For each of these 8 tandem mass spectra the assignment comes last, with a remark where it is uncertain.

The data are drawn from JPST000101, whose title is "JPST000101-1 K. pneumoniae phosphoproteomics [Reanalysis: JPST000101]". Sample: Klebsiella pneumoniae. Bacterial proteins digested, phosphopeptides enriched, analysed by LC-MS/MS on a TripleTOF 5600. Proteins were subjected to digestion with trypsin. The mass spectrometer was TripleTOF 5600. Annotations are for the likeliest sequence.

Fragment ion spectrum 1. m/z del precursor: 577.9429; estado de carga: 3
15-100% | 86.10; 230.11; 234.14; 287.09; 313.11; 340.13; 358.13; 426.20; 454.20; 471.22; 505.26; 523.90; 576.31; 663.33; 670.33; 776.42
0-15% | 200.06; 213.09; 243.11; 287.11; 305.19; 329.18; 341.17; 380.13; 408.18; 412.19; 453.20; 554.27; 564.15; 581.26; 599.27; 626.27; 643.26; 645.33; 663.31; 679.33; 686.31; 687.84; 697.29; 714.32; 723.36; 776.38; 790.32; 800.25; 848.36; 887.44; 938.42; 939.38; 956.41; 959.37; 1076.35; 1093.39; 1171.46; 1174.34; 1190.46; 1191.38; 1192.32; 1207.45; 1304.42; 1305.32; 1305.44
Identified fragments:
- y(2) +SK, 234.14
- y(3) +A, 305.19
- y(5) +EA, 505.26
- y(6) +A, 576.31
- y(7) +S, 663.33
- y(8) +L, 776.42
- y(14)^2, 687.84
- y(15)^2 +A, 723.36
- b(2) +[+57.0215]-DN, 287.09
- b(3) +A, 358.13
- b(4) +I, 471.22
- b(6) +GD, 643.26
- b(7) +A, 714.32
- b(9) +NQ, 956.41
- y(7)-18, 645.33
- y(9)-17, 887.44
- y(14)-17^2, 679.33
- b(3)-18, 340.13
- b(4)-18, 453.20
- b(4)-17, 454.20
- b(7)-17, 697.29
- b(9)-17, 939.38
- a(7), 686.31
- int. AAS, 230.11
- int. NQ, 243.11
- int. QLS, 329.18
- immonium L/I, 86.10
Peptide candidates:
1. [+57.0215]-DNAIGDANQLSAEAASK: moderate

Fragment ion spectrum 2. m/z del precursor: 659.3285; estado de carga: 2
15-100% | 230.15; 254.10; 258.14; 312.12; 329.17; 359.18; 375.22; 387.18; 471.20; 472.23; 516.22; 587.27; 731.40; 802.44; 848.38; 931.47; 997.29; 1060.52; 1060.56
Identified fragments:
- y(3) +EVK, 375.22
- y(7), 731.40
- y(8) +A, 802.44
- y(9) +E, 931.47
- y(10) +E, 1060.52
- b(2) +[+57.0215]-SL, 258.14
- b(3) +E, 387.18
- b(4) +E, 516.22
- b(5) +A, 587.27
- y(6)-17^2, 329.17
- a(2), 230.15
Peptide candidates:
1. [+57.0215]-SLEEAGAEVEVK: very low

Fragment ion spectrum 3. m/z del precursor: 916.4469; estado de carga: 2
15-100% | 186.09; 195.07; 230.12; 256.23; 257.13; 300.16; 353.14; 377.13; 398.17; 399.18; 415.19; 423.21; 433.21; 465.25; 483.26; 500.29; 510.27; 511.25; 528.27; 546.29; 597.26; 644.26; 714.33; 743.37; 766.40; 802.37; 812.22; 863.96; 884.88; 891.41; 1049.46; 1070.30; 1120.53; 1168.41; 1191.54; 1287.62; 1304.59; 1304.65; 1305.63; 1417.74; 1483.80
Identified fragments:
- y(4), 433.21
- y(5) +L, 546.29
- y(9), 1049.46
- y(11) +AA, 1191.54
- y(12) +I, 1304.59
- b(3) +SAA, 230.12
- b(5) +NA, 415.19
- b(6) +I, 528.27
- b(5)-17, 398.17
- b(6)-18, 510.27
- b(6)-17, 511.25
- b(9)-17, 766.40
- int. AAN, 257.13
Peptide candidates:
1. SAANAIIAAC[+57.0215]DEVLNN[+0.9840]GK: very low
2. SAANAIIAAC[+57.0215]DEVLN[+0.9840]NGK: very low
The fragments leave the site open.

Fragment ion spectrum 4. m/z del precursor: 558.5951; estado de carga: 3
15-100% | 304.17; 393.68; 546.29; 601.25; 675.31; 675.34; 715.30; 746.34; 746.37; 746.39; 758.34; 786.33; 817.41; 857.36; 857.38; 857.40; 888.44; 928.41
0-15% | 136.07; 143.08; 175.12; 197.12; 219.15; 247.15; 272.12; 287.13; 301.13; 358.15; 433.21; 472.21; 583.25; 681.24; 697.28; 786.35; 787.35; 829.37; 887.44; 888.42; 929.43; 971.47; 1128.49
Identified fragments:
- y(1) +R, 175.12
- y(2) +E, 304.17
- y(3) +E, 433.21
- y(4) +I, 546.29
- y(5) +E, 675.34
- y(6) +A, 746.37
- y(7) +A, 817.41
- y(8) +A, 888.44
- b(4), 601.25
- b(4)^2, 301.13
- b(5) +N, 715.30
- b(5)^2, 358.15
- b(6) +A, 786.33
- b(6)^2, 393.68
- b(7) +A, 857.38
- b(8) +A, 928.41
- b(10) +AE, 1128.49
- y(2)-17, 287.13
- b(4)-18, 583.25
- b(5)-18, 697.28
- a(6), 758.34
- int. AA, 143.08
- int. AAE, 272.12
Peptide candidates:
1. [+57.0215]-REEENAAAAEIEER: moderate

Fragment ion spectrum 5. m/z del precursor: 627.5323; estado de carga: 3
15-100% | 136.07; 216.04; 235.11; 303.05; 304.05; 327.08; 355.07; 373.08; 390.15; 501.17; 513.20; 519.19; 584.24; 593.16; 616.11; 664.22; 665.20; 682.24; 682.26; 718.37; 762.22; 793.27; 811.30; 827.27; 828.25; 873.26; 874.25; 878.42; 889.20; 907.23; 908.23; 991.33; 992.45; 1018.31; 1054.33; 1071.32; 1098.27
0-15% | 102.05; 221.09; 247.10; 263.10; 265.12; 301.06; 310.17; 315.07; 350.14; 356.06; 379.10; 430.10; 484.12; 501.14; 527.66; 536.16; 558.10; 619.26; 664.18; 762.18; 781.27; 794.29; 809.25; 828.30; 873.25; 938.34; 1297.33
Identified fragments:
- y(2) +Y[+79.9663]K, 390.15
- y(3) +E, 519.19
- y(4) +Y[+79.9663], 762.22
- y(6) +YE, 1054.33
- y(6)^2, 527.66
- y(7) +Y[+79.9663], 1297.33
- b(2) +YG, 221.09
- b(3) +E, 350.14
- b(4) +Y, 513.20
- b(5) +A, 584.24
- b(6) +Y[+79.9663], 827.27
- y(3)-18, 501.17
- y(5)-18, 873.25
- y(5)-17, 874.25
- b(6)-18, 809.25
- int. Y[+79.9663]EY[+79.9663], 616.11
- immonium Y, 136.07
- immonium Y(ph), 216.04
Peptide candidates:
1. YGEYAY[+79.9663]YEY[+79.9663]EY[+79.9663]K: low
2. Y[+79.9663]GEYAYYEY[+79.9663]EY[+79.9663]K: very low
3. YGEYAY[+79.9663]Y[+79.9663]EYEY[+79.9663]K: very low
The fragments leave the site open.

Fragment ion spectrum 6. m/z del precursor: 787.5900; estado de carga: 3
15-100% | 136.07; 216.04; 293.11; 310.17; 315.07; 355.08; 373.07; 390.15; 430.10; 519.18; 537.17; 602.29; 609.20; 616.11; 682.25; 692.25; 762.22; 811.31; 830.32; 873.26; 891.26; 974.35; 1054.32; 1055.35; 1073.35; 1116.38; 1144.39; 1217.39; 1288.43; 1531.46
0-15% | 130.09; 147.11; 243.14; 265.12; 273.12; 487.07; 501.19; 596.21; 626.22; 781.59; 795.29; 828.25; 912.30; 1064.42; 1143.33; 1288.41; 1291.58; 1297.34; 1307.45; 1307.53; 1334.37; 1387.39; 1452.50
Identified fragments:
- y(1) +K, 147.11
- y(2) +Y[+79.9663], 390.15
- y(3) +E, 519.18
- y(4) +Y[+79.9663], 762.22
- y(5) +E, 891.26
- y(6) +Y, 1054.32
- y(7) +Y, 1217.39
- y(7)^2, 609.20
- y(8) +A, 1288.43
- y(9) +Y[+79.9663], 1531.46
- b(3) +ASN, 273.12
- b(7), 830.32
- b(8) +Y[+79.9663], 1073.35
- b(8)^2, 537.17
- b(9) +A, 1144.39
- b(10) +Y, 1307.45
- y(1)-17, 130.09
- y(5)-18, 873.26
- b(5)-18, 626.22
- b(8)-18, 1055.35
- b(11)-18, 1452.50
- precursor-18^3, 781.59
- immonium Y, 136.07
- immonium Y(ph), 216.04
Peptide candidates:
1. ASNKY[+79.9663]GEY[+79.9663]AYYEY[+79.9663]EY[+79.9663]K: moderate
2. ASNKY[+79.9663]GEY[+79.9663]AYY[+79.9663]EYEY[+79.9663]K: very low
The fragments leave the site open.

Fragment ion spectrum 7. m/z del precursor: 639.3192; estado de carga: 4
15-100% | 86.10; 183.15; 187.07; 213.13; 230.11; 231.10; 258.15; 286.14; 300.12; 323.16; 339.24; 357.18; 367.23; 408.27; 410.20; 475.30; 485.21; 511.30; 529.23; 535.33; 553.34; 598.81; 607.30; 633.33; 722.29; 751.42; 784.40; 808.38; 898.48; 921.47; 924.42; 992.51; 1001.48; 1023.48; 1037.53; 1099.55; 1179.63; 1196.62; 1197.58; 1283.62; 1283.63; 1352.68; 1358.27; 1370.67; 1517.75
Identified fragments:
- y(4), 475.30
- y(6) +H[+57.0215]D, 784.40
- y(9) +SDL, 1099.55
- y(10) +P, 1196.62
- y(10)^2, 598.81
- y(11) +S, 1283.62
- y(12) +S, 1370.67
- y(13) +F, 1517.75
- y(17)^2, 924.42
- y(19)^2 +GP, 1001.48
- b(4), 367.23
- b(6) +SV, 553.34
- b(12), 1037.53
- y(11)-18^2, 633.33
- b(6)-18, 535.33
- int. PSD, 300.12
- int. DQL, 357.18
- immonium L/I, 86.10
Peptide candidates:
1. VGPISVGPSGGEFSSPSDLH[+57.0215]DQLSK: very low
2. VGPISVGPSGGEFSSPSDLHD[+57.0215]QLSK: very low
The fragments leave the site open.

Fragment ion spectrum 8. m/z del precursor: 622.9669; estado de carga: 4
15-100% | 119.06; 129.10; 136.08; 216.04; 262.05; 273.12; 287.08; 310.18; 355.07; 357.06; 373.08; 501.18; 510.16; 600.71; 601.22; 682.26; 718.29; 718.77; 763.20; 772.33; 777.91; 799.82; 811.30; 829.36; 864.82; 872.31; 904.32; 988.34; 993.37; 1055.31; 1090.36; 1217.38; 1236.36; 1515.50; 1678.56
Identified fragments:
- y(2) +YK, 310.18
- y(4) +Y[+79.9663]E, 682.26
- y(5) +E, 811.30
- y(7) +Y[+79.9663]Y, 1217.38
- b(6), 772.33
- b(7) +G, 829.36
- b(9)^2 +EY[+79.9663], 601.22
- b(11) +AY[+79.9663], 1515.50
- b(12) +Y, 1678.56
- b(13)^2 +E, 904.32
- b(15)^2 +Y[+79.9663]E, 1090.36
- y(1)-18, 129.10
- int. ASN, 273.12
- int. EY[+79.9663]-18, 355.07
- int. EY[+79.9663], 373.08
- immonium Y, 136.08
Peptide candidates:
1. KASNKY[+79.9663]GEY[+79.9663]AY[+79.9663]YEY[+79.9663]EYK: very low
2. KASNKY[+79.9663]GEY[+79.9663]AYY[+79.9663]EY[+79.9663]EYK: very low
3. KASNKY[+79.9663]GEY[+79.9663]AY[+79.9663]YEYEY[+79.9663]K: very low
4. KASNKY[+79.9663]GEY[+79.9663]AYY[+79.9663]EYEY[+79.9663]K: very low
The fragments leave the site open.